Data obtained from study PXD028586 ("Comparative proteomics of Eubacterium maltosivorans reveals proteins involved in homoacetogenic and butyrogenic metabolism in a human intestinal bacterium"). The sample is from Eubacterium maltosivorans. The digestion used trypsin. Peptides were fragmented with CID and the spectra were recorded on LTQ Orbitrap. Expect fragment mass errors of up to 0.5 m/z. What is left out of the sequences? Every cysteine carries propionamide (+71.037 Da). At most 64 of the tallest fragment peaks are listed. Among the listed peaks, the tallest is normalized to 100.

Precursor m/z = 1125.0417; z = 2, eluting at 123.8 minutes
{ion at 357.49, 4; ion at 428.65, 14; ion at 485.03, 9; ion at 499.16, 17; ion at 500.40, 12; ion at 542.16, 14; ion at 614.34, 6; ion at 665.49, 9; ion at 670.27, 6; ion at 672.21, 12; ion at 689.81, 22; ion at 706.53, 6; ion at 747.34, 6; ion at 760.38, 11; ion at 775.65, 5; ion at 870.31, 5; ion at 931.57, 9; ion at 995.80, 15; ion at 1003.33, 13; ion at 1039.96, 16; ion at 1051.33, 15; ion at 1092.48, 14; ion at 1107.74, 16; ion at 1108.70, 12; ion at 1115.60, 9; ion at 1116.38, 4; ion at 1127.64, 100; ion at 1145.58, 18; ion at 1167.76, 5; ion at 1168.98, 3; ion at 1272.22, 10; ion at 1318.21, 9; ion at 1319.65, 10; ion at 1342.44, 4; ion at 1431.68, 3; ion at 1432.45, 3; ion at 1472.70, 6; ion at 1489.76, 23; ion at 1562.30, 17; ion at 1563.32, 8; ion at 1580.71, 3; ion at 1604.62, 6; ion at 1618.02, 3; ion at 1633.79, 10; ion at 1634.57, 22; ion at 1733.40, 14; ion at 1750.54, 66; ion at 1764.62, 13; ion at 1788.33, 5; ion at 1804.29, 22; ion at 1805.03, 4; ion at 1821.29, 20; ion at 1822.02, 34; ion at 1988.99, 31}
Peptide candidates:
#1 QDQLMAMIDQDAENFAPLAK, probability 90%
Modifications: none; Chemical formula: C96H153N25O33S2; Mass error: +8.2 ppm; Intensity explained: 29%; Bonds covered: 8 of 19; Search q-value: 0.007; Protein match: Sugar ABC transporter substrate-binding protein (CPZ25_011940, A0A4V1GM45); Location: 70-89; Neutral mass: 2248.069 Da
Identified fragments:
{ion at 357.49, 4 <?>; ion at 428.65, 14 <?>; ion at 485.03, 9 <b4>; ion at 499.16, 17 <y5>; ion at 500.40, 12 <?>; ion at 542.16, 14 <?>; ion at 614.34, 6 <?>; ion at 665.49, 9 <?>; ion at 670.27, 6 <b6-NH3>; ion at 672.21, 12 <?>; ion at 689.81, 22 <?>; ion at 706.53, 6 <?>; ion at 747.34, 6 <?>; ion at 760.38, 11 <y7>; ion at 775.65, 5 <?>; ion at 870.31, 5 <?>; ion at 931.57, 9 <b8>; ion at 995.80, 15 <?>; ion at 1003.33, 13 <y18++>; ion at 1039.96, 16 <?>; ion at 1051.33, 15 <?>; ion at 1092.48, 14 <?>; ion at 1107.74, 16 <?>; ion at 1108.70, 12 <?>; ion at 1115.60, 9 <?>; ion at 1116.38, 4 <?>; ion at 1127.64, 100 <?>; ion at 1145.58, 18 <?>; ion at 1167.76, 5 <?>; ion at 1168.98, 3 <?>; ion at 1272.22, 10 <b11-NH3>; ion at 1318.21, 9 <y12>; ion at 1319.65, 10 <?>; ion at 1342.44, 4 <b12-H2O>; ion at 1431.68, 3 <y13>; ion at 1432.45, 3 <?>; ion at 1472.70, 6 <?>; ion at 1489.76, 23 <?>; ion at 1562.30, 17 <y14>; ion at 1563.32, 8 <y14 13C>; ion at 1580.71, 3 <?>; ion at 1604.62, 6 <?>; ion at 1618.02, 3 <?>; ion at 1633.79, 10 <y15>; ion at 1634.57, 22 <?>; ion at 1733.40, 14 <b15-NH3>; ion at 1750.54, 66 <b15>; ion at 1764.62, 13 <y16>; ion at 1788.33, 5 <?>; ion at 1804.29, 22 <?>; ion at 1805.03, 4 <?>; ion at 1821.29, 20 <?>; ion at 1822.02, 34 <?>; ion at 1988.99, 31 <?>}